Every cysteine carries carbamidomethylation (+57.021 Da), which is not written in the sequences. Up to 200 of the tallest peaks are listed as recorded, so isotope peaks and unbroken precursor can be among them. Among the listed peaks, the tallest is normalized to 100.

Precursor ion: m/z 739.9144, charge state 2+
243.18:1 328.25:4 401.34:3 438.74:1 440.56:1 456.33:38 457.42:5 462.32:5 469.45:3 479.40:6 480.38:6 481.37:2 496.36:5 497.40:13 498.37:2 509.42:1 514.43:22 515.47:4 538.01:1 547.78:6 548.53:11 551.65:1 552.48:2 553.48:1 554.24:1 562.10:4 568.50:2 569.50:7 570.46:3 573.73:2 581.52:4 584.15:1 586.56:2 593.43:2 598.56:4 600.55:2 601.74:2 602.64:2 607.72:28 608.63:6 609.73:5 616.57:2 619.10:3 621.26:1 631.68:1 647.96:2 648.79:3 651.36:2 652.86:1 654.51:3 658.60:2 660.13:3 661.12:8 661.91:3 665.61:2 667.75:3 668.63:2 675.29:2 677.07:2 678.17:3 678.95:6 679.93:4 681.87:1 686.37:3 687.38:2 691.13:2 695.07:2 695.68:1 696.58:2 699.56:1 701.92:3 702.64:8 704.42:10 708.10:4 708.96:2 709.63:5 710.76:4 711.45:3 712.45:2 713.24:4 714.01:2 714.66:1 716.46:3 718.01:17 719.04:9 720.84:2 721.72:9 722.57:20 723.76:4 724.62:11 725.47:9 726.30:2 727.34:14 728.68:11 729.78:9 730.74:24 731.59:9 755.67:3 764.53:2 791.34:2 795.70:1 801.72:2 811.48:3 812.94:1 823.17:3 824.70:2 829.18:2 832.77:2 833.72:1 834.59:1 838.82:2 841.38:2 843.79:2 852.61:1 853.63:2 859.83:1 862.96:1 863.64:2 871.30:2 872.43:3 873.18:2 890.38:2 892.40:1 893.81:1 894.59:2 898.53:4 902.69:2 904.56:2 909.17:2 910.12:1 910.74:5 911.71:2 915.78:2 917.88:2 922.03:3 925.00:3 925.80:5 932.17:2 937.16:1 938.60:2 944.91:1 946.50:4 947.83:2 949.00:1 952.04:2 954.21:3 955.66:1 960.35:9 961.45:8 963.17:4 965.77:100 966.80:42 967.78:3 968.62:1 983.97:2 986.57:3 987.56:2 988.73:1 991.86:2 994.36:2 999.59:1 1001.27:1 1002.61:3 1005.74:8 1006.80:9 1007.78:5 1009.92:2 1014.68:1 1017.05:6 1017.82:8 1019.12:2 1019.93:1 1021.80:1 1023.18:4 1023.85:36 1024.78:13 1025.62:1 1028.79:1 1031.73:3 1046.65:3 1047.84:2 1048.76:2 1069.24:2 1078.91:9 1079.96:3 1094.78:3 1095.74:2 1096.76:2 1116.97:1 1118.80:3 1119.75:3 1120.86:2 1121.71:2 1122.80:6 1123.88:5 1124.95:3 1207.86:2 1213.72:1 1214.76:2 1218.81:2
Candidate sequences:
- GTNQIPISVLPPDK, probability 99%
PTMs: none
Formula: C66H111N17O21
Calculated monoisotopic mass: 1477.8140 Da
Matched intensity: 37%
Assigned peaks:
b4	401.34
y4	456.33
y4 13C	457.42
b5-H2O	496.36
b5-NH3	497.40
b5-NH3 13C	498.37
b5	514.43
b5 13C	515.47
y5	569.50
y5 13C	570.46
y12²⁺	661.12
b7	724.62
y7	755.67
b9	910.74
b9 13C	911.71
y9	965.77
y9 13C	966.80
b10-H2O	1005.74
b10-NH3	1006.80
b10-NH3 13C	1007.78
b10	1023.85
b10 13C	1024.78
y10	1078.91
y10 13C	1079.96

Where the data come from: The sample comes from Selaginella moellendorffii. The sample was digested using trypsin. Instrument used: Orbitrap Fusion Lumos. Fragment m/z values are accurate only to about 0.5.